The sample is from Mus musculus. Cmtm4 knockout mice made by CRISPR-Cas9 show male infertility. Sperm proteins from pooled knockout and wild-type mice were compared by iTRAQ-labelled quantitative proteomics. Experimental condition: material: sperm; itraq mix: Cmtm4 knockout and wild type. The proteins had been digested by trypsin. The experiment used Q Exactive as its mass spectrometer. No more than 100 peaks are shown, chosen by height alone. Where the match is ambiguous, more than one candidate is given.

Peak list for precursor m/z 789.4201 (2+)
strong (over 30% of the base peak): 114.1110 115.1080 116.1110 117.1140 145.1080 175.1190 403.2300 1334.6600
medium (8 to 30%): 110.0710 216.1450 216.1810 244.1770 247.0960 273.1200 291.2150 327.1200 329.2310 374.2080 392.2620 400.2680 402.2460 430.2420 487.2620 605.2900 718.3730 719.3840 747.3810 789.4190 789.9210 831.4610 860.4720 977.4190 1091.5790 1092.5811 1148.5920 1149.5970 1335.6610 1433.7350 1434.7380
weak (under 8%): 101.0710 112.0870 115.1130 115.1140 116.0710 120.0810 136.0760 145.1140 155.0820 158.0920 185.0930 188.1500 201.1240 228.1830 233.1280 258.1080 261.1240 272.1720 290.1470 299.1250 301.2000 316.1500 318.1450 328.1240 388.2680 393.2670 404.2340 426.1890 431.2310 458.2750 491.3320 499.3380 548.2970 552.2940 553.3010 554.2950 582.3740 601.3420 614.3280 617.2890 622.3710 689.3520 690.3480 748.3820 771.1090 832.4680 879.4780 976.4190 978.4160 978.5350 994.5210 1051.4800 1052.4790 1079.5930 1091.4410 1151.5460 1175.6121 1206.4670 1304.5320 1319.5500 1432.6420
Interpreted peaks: y(1) +R (175.1190); y(2) +D (290.1470); y(3) +L (403.2300); y(5) +SD (605.2900); y(6) +I (718.3730); y(7) +L (831.4610); y(8) +Y (994.5210); y(9) +P (1091.5790); y(10) +G (1148.5920); y(12) +GE (1334.6600); b(1) +[+144.1021]-V (244.1770); b(2) +G (301.2000); b(3) +E (430.2420); b(4) +G (487.2620); b(6) +PY (747.3810); b(7) +L (860.4720); b(10) +ISD (1175.6121); y(1)-NH3 (158.0920); y(2)-NH3 (273.1200); a(1) (216.1810); a(3) (402.2460); a(6) (719.3840); a(7) (832.4680); prec++ (789.4190); internal-GP (155.0820); internal-IS (201.1240); internal-PY-CO (233.1280); internal-PY (261.1240); internal-ISD (316.1500); internal-GPY (318.1450); internal-PYL (374.2080); internal-GPYL (431.2310); internal-PYLISD (689.3520); R-NH3 immonium (112.0870); Y immonium (136.0760); tag ion (145.1080); reporter ion (114.1110); reporter ion (115.1080); reporter ion (115.1130); reporter ion (115.1140); reporter ion (116.1110); reporter ion (117.1140); y(3) 13C (404.2340); b(6) 13C (748.3820); prec++ 13C (789.9210); y(9) 13C (1092.5811); y(10) 13C (1149.5970); y(12) 13C (1335.6610)
Peptide matches: {"[+144.1021]-VGEGPYLISDLDR": "secure, 99%"}
Error: +2.4 ppm; Matched intensity: 71%; Backbone bonds with an ion: 11 of 12; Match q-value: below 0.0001; Protein match: ATP-binding cassette sub-family C member 12 (Abcc12, Q80WJ6); Location: 2-14; Protein's organism: Mus musculus; Residues whose order the peaks leave open: S9-D10